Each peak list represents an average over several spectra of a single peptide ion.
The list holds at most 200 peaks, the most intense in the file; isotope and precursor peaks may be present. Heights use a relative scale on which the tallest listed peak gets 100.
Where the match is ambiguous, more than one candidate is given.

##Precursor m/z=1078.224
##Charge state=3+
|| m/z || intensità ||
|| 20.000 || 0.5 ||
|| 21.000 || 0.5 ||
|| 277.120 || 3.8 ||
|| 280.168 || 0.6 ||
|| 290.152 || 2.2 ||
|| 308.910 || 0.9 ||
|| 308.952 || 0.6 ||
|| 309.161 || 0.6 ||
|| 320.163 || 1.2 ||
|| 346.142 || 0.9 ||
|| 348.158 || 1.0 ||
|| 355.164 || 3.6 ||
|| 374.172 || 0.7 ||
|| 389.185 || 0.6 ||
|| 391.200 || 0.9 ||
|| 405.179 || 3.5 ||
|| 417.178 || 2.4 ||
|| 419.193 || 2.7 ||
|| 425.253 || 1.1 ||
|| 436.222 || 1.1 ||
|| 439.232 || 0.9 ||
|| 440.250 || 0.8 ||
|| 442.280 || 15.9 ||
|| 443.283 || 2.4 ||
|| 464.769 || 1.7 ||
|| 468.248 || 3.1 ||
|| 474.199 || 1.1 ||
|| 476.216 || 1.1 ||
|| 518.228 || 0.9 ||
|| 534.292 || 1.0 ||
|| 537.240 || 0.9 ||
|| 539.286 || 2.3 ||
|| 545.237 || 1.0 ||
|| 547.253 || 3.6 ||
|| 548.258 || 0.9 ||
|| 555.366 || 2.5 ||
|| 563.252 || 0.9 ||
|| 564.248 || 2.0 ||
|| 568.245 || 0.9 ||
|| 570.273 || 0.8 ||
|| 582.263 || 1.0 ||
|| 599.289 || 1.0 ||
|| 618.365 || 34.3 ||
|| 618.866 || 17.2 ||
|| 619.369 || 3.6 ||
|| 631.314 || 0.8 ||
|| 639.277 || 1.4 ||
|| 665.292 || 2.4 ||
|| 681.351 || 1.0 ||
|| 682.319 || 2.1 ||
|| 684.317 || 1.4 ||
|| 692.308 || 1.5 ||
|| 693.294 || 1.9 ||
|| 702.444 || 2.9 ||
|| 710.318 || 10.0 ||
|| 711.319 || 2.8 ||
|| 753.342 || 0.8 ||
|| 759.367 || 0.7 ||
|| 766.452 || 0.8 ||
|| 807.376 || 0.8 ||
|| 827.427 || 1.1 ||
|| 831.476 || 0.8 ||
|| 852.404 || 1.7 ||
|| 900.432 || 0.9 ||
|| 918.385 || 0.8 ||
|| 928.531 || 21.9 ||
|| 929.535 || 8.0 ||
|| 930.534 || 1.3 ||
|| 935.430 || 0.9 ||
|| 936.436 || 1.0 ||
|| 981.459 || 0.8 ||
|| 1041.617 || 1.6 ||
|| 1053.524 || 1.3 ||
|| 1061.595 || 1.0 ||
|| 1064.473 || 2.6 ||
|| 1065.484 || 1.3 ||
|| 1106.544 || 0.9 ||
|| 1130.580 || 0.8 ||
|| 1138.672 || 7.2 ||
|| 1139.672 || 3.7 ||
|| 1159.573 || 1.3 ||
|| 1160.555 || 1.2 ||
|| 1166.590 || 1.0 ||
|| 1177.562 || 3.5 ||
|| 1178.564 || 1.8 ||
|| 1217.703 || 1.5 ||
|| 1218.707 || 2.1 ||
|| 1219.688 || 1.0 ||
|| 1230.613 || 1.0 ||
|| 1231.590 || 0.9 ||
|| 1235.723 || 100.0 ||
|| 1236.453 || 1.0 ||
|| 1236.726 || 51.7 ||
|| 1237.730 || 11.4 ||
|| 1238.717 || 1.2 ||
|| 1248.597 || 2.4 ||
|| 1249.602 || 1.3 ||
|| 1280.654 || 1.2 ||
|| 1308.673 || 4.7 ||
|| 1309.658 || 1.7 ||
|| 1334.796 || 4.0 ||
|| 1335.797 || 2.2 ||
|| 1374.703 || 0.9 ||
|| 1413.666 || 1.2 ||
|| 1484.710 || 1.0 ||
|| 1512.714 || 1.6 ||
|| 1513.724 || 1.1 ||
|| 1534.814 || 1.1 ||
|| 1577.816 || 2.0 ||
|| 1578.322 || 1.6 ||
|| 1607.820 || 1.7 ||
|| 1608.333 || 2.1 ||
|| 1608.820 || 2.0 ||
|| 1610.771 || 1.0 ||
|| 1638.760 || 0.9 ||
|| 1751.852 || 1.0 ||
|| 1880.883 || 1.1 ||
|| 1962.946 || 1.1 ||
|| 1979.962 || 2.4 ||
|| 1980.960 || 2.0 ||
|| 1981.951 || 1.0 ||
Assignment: PQEIACIIVEPVAGNM(ox)NCVPPLPEFLPGLR
Certainty: probable, 85%
Lower-ranked matches: PQEIACIIVEP(ox)VAGNMNCVPPLPEFLPGLR (outside chance, 5%)
Elemental formula: C145H234N36O41S3 | Monoisotopic mass: 3231.6494 Da | Intensity explained: 73% | Cleavages seen: 12 of 29 | Protein match: Glutamate-1-semialdehyde 2,1-aminomutase (hemL, P23893) | Residues: 195-224 | Species: Escherichia coli
Labelled peaks, taking the likeliest candidate: int(EF) 277.12; b3 355.16; int(PEF) 374.17; int(EIAC) 417.18; y4-NH3 425.25; int(PVAGN) 439.23; a4 440.25; y4 442.28; y4 isotope 443.28; y8²⁺ 464.77; b4 468.25; int(PPLPE) 534.29; b5 539.29; y5 555.37; y11²⁺ 618.37; y11²⁺ isotope 618.87; y11²⁺ 2nd isotope 619.37; y7 831.48; y8 928.53; y8 isotope 929.54; y8 2nd isotope 930.53; y9 1041.62; y10 1138.67; y10 isotope 1139.67; y11-H2O 1217.70; y11-NH3 1218.71; y11 1235.72; y11 isotope 1236.73; y11 2nd isotope 1237.73; y11 3rd isotope 1238.72; y12 1334.80; y12 isotope 1335.80; y26-NH3²⁺ 1374.70; b15 1534.81; b18-H2O 1880.88; b19-H2O 1979.96; b19-H2O isotope 1980.96; b19-H2O 2nd isotope 1981.95

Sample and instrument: The sample was sourced from Escherichia coli. Which fragmentation method? HCD.